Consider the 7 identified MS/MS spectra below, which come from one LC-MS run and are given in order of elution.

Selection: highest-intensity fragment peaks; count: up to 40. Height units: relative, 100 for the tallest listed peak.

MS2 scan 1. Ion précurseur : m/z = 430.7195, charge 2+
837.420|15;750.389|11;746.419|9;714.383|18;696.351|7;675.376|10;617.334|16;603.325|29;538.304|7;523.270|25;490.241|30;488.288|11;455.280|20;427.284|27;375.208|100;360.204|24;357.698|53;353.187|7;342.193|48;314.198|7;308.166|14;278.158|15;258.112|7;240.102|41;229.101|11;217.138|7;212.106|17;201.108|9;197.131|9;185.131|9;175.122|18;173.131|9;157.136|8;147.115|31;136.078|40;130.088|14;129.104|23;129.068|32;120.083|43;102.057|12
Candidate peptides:
#1 EQIDPMK (high, 99%)
Elemental formula: C36H61N9O13S | Monoisotopic mass: 859.4110 Da | Organism: Carnobacterium divergens | Neutral mass: 859.424 Da | Residues the ladder does not order: E1-Q2
Ions assigned:
837.420|15 <?>;750.389|11 <?>;746.419|9 <?>;714.383|18 <?>;696.351|7 <?>;675.376|10 <?>;617.334|16 <?>;603.325|29 <y5>;538.304|7 <?>;523.270|25 <?>;490.241|30 <y4>;488.288|11 <?>;455.280|20 <?>;427.284|27 <?>;375.208|100 <y3>;360.204|24 <?>;357.698|53 <?>;353.187|7 <b3-H2O>;342.193|48 <?>;314.198|7 <?>;308.166|14 <?>;278.158|15 <y2>;258.112|7 <b2>;240.102|41 <b2-H2O>;229.101|11 <?>;217.138|7 <?>;212.106|17 <?>;201.108|9 <?>;197.131|9 <?>;185.131|9 <?>;175.122|18 <?>;173.131|9 <?>;157.136|8 <?>;147.115|31 <y1>;136.078|40 <?>;130.088|14 <y1-NH3>;129.104|23 <y1-H2O>;129.068|32 <?>;120.083|43 <?>;102.057|12 <a1>

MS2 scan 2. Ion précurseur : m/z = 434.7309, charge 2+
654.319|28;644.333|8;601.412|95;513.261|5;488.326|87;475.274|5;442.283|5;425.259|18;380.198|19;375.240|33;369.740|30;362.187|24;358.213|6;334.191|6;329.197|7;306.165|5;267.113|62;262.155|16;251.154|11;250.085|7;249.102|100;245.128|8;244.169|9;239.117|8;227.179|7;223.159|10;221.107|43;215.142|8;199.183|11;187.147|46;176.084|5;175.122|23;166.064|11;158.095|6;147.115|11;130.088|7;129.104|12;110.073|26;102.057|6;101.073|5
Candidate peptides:
#1 TLGESSFK (fairly high, 85%)
Elemental formula: C38H61N9O14 | Monoisotopic mass: 867.4338 Da | Neutral mass: 867.447 Da | Residues the ladder does not order: T1-L2, G3-F7
Ions assigned:
654.319|28 <y6>;644.333|8 <?>;601.412|95 <?>;513.261|5 <?>;488.326|87 <?>;475.274|5 <?>;442.283|5 <?>;425.259|18 <?>;380.198|19 <?>;375.240|33 <?>;369.740|30 <?>;362.187|24 <?>;358.213|6 <?>;334.191|6 <?>;329.197|7 <?>;306.165|5 <?>;267.113|62 <?>;262.155|16 <?>;251.154|11 <?>;250.085|7 <?>;249.102|100 <?>;245.128|8 <?>;244.169|9 <a3>;239.117|8 <?>;227.179|7 <?>;223.159|10 <?>;221.107|43 <?>;215.142|8 <b2>;199.183|11 <?>;187.147|46 <a2>;176.084|5 <?>;175.122|23 <?>;166.064|11 <?>;158.095|6 <?>;147.115|11 <y1>;130.088|7 <y1-NH3>;129.104|12 <?>;110.073|26 <?>;102.057|6 <?>;101.073|5 <?>

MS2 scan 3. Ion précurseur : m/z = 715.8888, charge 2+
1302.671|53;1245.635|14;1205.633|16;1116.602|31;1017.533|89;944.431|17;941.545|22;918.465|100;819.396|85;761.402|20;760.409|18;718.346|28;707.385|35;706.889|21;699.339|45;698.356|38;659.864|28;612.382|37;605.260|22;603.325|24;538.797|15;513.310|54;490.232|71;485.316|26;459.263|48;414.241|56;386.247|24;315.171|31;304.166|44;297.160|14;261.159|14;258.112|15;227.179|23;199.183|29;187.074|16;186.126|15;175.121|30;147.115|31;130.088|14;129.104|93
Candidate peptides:
#1 KGEVVVTLDGEER (high, 99%)
Elemental formula: C60H103N17O23 | Monoisotopic mass: 1429.7413 Da | Organism: Carnobacterium divergens | Neutral mass: 1429.763 Da | Residues the ladder does not order: G10-E11
Ions assigned:
1302.671|53 <y12>;1245.635|14 <?>;1205.633|16 <?>;1116.602|31 <y10>;1017.533|89 <y9>;944.431|17 <?>;941.545|22 <b9>;918.465|100 <y8>;819.396|85 <y7>;761.402|20 <?>;760.409|18 <?>;718.346|28 <y6>;707.385|35 <?>;706.889|21 <precursor-H2O++>;699.339|45 <?>;698.356|38 <?>;659.864|28 <?>;612.382|37 <b6>;605.260|22 <y5>;603.325|24 <?>;538.797|15 <?>;513.310|54 <b5>;490.232|71 <y4>;485.316|26 <a5>;459.263|48 <?>;414.241|56 <b4>;386.247|24 <a4>;315.171|31 <b3>;304.166|44 <y2>;297.160|14 <b3-H2O>;261.159|14 <?>;258.112|15 <?>;227.179|23 <?>;199.183|29 <?>;187.074|16 <int(GE)>;186.126|15 <b2>;175.121|30 <y1>;147.115|31 <?>;130.088|14 <?>;129.104|93 <?>

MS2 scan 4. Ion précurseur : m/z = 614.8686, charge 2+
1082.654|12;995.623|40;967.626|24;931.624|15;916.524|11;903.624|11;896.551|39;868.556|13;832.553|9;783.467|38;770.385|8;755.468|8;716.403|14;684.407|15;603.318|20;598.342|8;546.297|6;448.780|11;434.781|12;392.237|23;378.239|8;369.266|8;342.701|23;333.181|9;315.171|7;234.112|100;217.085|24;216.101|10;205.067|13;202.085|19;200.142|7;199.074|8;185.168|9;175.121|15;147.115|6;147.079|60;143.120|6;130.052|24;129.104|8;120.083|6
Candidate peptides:
#1 VLRPAM[Oxidation]VIVSQ (high, 99%)
Elemental formula: C54H97N15O15S | Monoisotopic mass: 1227.7009 Da | Organism: Carnobacterium divergens | Neutral mass: 1227.723 Da | Residues the ladder does not order: V1-R3, P4-M6
Ions assigned:
1082.654|12 <b10>;995.623|40 <b9>;967.626|24 <a9>;931.624|15 <b9-CH4SO>;916.524|11 <?>;903.624|11 <?>;896.551|39 <b8>;868.556|13 <a8>;832.553|9 <b8-CH4SO>;783.467|38 <b7>;770.385|8 <?>;755.468|8 <a7>;716.403|14 <?>;684.407|15 <?>;603.318|20 <?>;598.342|8 <?>;546.297|6 <?>;448.780|11 <b8++>;434.781|12 <?>;392.237|23 <b7++>;378.239|8 <?>;369.266|8 <b3>;342.701|23 <b6++>;333.181|9 <y3>;315.171|7 <y3-H2O>;234.112|100 <y2>;217.085|24 <y2-NH3>;216.101|10 <y2-H2O>;205.067|13 <?>;202.085|19 <?>;200.142|7 <?>;199.074|8 <?>;185.168|9 <a2>;175.121|15 <?>;147.115|6 <?>;147.079|60 <y1>;143.120|6 <?>;130.052|24 <y1-NH3>;129.104|8 <?>;120.083|6 <?>
Likely also present: SNISLIGPTGSGK/2 at m/z 615.85, with y1 147.12, b2 202.09, y6 546.30, y7 603.32, y8 716.40, y10 916.52

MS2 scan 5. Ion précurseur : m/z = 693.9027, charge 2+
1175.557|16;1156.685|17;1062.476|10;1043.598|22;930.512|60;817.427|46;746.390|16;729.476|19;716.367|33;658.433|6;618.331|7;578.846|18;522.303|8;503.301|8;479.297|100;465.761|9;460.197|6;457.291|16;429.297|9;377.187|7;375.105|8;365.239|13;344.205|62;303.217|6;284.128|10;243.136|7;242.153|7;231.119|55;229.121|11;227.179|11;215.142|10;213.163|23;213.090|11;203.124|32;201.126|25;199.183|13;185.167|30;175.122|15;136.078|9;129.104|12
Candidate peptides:
#1 MVLILAQDEAKR (high, 99%)
Elemental formula: C60H107N17O18S | Monoisotopic mass: 1385.7701 Da | Neutral mass: 1385.791 Da | Residues the ladder does not order: M1-V2, E9-A10
Ions assigned:
1175.557|16 <?>;1156.685|17 <y10>;1062.476|10 <?>;1043.598|22 <y9>;930.512|60 <y8>;817.427|46 <y7>;746.390|16 <y6>;729.476|19 <?>;716.367|33 <?>;658.433|6 <?>;618.331|7 <y5>;578.846|18 <y10++>;522.303|8 <y9++>;503.301|8 <y4>;479.297|100 <?>;465.761|9 <y8++>;460.197|6 <?>;457.291|16 <b4>;429.297|9 <a4>;377.187|7 <?>;375.105|8 <?>;365.239|13 <?>;344.205|62 <b3>;303.217|6 <y2>;284.128|10 <?>;243.136|7 <?>;242.153|7 <?>;231.119|55 <b2>;229.121|11 <?>;227.179|11 <int(LI)>;215.142|10 <?>;213.163|23 <int(VL)>;213.090|11 <?>;203.124|32 <a2>;201.126|25 <?>;199.183|13 <int(LI-CO)>;185.167|30 <int(VL-CO)>;175.122|15 <y1>;136.078|9 <?>;129.104|12 <?>

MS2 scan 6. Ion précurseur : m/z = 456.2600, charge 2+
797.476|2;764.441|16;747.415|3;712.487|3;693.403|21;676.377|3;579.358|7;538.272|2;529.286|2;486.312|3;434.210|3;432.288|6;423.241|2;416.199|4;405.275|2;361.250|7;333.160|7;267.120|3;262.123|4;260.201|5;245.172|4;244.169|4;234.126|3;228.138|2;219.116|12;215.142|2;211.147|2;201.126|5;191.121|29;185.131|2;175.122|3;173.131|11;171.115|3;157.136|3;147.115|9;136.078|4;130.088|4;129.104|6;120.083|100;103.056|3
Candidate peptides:
#1 FANFATLK (high, 99%)
Elemental formula: C44H66N10O11 | Monoisotopic mass: 910.4913 Da | Organism: Carnobacterium divergens | Neutral mass: 910.505 Da | Residues the ladder does not order: none
Ions assigned:
797.476|2 <?>;764.441|16 <y7>;747.415|3 <y7-NH3>;712.487|3 <?>;693.403|21 <y6>;676.377|3 <y6-NH3>;579.358|7 <y5>;538.272|2 <?>;529.286|2 <?>;486.312|3 <?>;434.210|3 <int(NFAT)>;432.288|6 <y4>;423.241|2 <?>;416.199|4 <?>;405.275|2 <?>;361.250|7 <y3>;333.160|7 <b3>;267.120|3 <?>;262.123|4 <int(NF)>;260.201|5 <y2>;245.172|4 <?>;244.169|4 <?>;234.126|3 <int(NF-CO)>;228.138|2 <?>;219.116|12 <b2>;215.142|2 <int(TL)>;211.147|2 <?>;201.126|5 <?>;191.121|29 <a2>;185.131|2 <?>;175.122|3 <?>;173.131|11 <?>;171.115|3 <?>;157.136|3 <?>;147.115|9 <y1>;136.078|4 <?>;130.088|4 <y1-NH3>;129.104|6 <y1-H2O>;120.083|100 <imm. F>;103.056|3 <?>

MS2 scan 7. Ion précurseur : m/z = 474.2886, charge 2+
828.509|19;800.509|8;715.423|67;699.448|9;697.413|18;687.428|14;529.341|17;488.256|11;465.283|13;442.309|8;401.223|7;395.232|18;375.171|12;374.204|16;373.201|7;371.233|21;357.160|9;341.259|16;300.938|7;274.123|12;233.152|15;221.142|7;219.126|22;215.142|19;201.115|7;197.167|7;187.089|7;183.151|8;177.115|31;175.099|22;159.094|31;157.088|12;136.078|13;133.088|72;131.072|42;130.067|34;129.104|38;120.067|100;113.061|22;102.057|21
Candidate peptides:
#1 KLVTSWLT (high, 99%)
Elemental formula: C45H74N10O12 | Monoisotopic mass: 946.5488 Da | Organism: Carnobacterium divergens | Neutral mass: 946.563 Da | Residues the ladder does not order: K1-V3
Ions assigned:
828.509|19 <b7>;800.509|8 <a7>;715.423|67 <b6>;699.448|9 <?>;697.413|18 <b6-H2O>;687.428|14 <a6>;529.341|17 <b5>;488.256|11 <y4-H2O>;465.283|13 <precursor-H2O++>;442.309|8 <b4>;401.223|7 <y3-H2O>;395.232|18 <?>;375.171|12 <int(TSW)>;374.204|16 <?>;373.201|7 <?>;371.233|21 <?>;357.160|9 <int(TSW-H2O)>;341.259|16 <b3>;300.938|7 <?>;274.123|12 <int(SW)>;233.152|15 <y2>;221.142|7 <?>;219.126|22 <?>;215.142|19 <y2-H2O>;201.115|7 <?>;197.167|7 <?>;187.089|7 <?>;183.151|8 <?>;177.115|31 <?>;175.099|22 <?>;159.094|31 <imm. W>;157.088|12 <?>;136.078|13 <?>;133.088|72 <?>;131.072|42 <?>;130.067|34 <?>;129.104|38 <?>;120.067|100 <y1>;113.061|22 <?>;102.057|21 <y1-H2O>

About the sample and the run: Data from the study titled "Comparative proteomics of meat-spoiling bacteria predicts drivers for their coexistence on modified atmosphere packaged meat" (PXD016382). The sample: material: bacterial cells; medium: meat simulation medium; time: exponential growth phase. Proteolysis: trypsin. Instrument = Q Exactive HF-X; fragmentation = HCD.